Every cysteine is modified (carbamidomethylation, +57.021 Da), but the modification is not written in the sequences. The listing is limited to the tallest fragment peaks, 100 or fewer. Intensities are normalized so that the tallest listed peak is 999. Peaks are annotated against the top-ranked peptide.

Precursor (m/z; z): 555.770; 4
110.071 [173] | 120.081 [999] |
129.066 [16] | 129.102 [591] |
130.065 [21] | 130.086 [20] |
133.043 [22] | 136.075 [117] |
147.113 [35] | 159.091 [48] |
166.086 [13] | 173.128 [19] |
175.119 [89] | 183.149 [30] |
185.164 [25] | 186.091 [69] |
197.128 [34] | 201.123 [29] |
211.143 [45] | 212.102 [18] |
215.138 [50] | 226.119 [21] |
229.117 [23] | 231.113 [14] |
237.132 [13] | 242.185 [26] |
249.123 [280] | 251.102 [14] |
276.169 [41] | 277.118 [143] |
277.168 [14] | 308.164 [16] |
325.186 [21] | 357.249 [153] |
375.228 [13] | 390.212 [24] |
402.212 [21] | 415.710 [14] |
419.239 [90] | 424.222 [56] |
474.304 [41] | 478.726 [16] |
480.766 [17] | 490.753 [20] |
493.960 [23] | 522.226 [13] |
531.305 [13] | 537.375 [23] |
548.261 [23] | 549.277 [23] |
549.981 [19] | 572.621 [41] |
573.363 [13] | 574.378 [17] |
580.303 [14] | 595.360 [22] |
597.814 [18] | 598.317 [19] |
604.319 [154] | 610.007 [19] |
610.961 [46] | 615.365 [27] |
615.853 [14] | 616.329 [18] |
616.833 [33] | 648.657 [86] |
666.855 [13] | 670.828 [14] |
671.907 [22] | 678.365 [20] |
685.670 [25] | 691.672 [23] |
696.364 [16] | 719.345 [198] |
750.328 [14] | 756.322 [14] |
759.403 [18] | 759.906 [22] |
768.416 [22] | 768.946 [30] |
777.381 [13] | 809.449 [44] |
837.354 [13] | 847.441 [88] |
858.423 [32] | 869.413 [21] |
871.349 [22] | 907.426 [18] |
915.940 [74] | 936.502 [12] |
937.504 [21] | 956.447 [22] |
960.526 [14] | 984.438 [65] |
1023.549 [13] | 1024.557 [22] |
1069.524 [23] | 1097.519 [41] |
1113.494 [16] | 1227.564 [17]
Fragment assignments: 175.119 y1, 419.239 y3, 604.319 y5, 719.345 y6, 847.441 y7, 424.222 y7^2, 960.526 y8, 480.766 y8^2, 597.814 y10^2, 858.423 y14^2, 572.621 y14^3, 915.940 y15^2, 610.961 y15^3, 648.657 y16^3, 691.672 y17^3, 277.118 b2, 402.212 y3-NH3, 415.710 y7-NH3^2, 907.426 y15-NH3^2, 249.123 a2, 201.123 internal-ID-CO, 226.119 internal-QP, 229.117 internal-ID, 242.185 internal-LK, 251.102 internal-YS, 522.226 internal-DYSR, 120.081 F immonium, 136.075 Y immonium, 598.317 y10^2 iso1
Putative peptide: FEIDYSRDSFLKDGQPFR - 90%
Theoretical neutral mass: 2219.0647 Da
Matched intensity: 52%
Source protein: Beta-galactosidase (GLB1, P16278)
Position in protein: 32-49
Species: Homo sapiens
Neutral mass: 2219.051 Da

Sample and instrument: Organism of origin: Homo sapiens. The sample: material: urine; clinical group: healthy; extract: protein fraction (ultrafiltration retentate, digested); fraction: fraction 7-9; method: LC-MS/MS, Q Exactive. How were the ions fragmented? By HCD.